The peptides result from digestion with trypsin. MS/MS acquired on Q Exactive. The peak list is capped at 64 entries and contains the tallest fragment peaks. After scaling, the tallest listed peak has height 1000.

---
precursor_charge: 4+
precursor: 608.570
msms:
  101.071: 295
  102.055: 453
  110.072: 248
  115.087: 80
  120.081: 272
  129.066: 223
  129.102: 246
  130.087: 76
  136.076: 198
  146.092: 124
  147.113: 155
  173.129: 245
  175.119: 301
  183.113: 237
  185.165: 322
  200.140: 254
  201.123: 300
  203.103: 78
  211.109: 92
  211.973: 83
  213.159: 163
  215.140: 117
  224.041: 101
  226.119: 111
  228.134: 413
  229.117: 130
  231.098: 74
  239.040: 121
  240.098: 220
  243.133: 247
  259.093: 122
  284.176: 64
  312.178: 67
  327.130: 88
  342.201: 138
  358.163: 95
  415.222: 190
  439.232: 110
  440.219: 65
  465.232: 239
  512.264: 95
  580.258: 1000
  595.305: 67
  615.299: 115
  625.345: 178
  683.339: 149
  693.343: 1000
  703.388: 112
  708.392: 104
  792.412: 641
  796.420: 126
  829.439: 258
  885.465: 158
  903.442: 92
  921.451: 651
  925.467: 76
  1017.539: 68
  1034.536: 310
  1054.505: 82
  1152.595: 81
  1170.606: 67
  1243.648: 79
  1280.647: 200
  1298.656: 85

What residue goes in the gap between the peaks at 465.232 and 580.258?
gap=115.026; residue=aspartate (D); residue mass=115.027

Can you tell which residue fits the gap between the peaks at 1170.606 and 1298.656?
gap=128.050; residue=glutamine (Q); residue mass=128.059

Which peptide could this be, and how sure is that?
1. QQSIKDIEEVQVLEVIDH[Oxidation]HR | 0.85
2. QQSIKDIEEVQVLEVIDHH[Oxidation]R | 0.05
The peaks do not settle the modification site.

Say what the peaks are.
175.119 (y1); 312.178 (y2); 465.232 (y3); 580.258 (y4); 693.343 (y5); 792.412 (y6); 921.451 (y7); 1034.536 (y8); 1170.606 (b10); 1298.656 (b11); 903.442 (y7-H2O); 1243.648 (y10-H2O); 240.098 (b2-NH3); 327.130 (b3-NH3); 439.232 (b4-H2O); 440.219 (b4-NH3); 683.339 (b6-NH3); 796.420 (b7-NH3); 925.467 (b8-NH3); 1054.505 (b9-NH3); 1152.595 (b10-H2O); 1280.647 (b11-H2O); 101.071 (a1); 173.129 (SI-CO internal); 183.113 (SI-H2O internal); 185.165 (VL-CO internal); 200.140 (VQ-CO internal); 201.123 (SI internal); 213.159 (VL internal); 215.140 (IE-CO internal); 228.134 (VQ internal); 229.117 (DI internal); 231.098 (EE-CO internal); 243.133 (IE internal); 259.093 (EE internal); 342.201 (VLE internal); 358.163 (DIE internal); 102.055 (E immonium); 110.072 (H immonium)

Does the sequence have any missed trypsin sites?
1 altogether: after K5.

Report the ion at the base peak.
At m/z 580.258 the ion is y4, which denotes the last 4 residues (DHHR), charge 1+.